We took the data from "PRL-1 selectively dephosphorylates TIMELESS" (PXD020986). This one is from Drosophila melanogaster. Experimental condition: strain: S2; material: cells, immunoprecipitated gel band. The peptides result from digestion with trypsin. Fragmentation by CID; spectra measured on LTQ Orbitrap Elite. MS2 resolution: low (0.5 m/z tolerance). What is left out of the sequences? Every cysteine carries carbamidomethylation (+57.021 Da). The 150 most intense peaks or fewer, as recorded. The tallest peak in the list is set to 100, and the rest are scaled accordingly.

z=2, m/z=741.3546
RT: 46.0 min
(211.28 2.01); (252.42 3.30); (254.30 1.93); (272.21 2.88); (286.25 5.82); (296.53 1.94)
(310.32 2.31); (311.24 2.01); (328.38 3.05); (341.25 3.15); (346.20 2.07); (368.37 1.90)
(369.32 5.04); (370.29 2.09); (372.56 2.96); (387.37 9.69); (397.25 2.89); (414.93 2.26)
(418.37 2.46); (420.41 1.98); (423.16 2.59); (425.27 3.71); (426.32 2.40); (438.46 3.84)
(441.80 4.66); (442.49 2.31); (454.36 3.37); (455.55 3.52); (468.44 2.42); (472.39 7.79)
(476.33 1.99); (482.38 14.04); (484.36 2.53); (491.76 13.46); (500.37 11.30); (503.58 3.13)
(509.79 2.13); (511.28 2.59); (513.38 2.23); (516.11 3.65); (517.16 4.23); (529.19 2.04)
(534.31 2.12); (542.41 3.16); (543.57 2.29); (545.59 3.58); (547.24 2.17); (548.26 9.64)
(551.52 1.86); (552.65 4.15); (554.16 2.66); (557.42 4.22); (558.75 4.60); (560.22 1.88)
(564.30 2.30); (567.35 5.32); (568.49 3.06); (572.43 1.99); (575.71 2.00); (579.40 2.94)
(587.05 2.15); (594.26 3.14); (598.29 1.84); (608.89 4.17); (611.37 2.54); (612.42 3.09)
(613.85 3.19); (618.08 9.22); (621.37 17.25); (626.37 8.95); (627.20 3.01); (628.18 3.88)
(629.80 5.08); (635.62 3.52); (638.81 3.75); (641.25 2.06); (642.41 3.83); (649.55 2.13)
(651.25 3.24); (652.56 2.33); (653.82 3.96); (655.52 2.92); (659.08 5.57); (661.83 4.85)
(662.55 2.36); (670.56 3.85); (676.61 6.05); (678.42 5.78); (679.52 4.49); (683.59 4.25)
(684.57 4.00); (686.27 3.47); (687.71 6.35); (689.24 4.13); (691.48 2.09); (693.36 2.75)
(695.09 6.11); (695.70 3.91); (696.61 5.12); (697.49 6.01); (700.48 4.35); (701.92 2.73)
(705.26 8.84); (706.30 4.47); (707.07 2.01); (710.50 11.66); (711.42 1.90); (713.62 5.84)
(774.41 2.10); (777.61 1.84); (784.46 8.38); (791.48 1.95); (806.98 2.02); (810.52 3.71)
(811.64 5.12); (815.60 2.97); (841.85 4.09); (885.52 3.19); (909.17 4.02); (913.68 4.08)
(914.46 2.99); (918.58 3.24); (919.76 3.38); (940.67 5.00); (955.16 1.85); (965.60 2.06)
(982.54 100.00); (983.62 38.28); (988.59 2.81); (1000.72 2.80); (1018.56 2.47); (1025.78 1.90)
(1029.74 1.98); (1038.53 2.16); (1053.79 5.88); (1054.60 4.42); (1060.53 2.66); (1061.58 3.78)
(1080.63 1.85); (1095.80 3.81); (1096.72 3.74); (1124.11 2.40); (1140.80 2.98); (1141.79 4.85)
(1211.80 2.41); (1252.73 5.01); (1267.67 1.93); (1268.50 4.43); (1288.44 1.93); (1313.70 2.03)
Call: TLGDIPTYGM(+15.99)AGNR
Match confidence: 99%
Other contenders: none found
Modifications: oxidation on M10
Molecular formula: C62H100N18O22S
Calculated monoisotopic mass: 1480.6980 Da
Mass error: -2.3 ppm
Explained intensity: 35%
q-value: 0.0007
Precursor neutral mass: 1480.695 Da
Interpreted peaks: y3 = 346.20, b4-H2O = 369.32, b4 = 387.37, a5 = 472.39, b5-H2O = 482.38, y9^2 = 491.76, b5 = 500.37, y10^2 = 548.26, y5 = 564.30, b6-H2O = 579.40, y6 = 621.37, y7 = 784.46, y8 = 885.52, b9 = 918.58, y9 = 982.54, y9 isotope = 983.62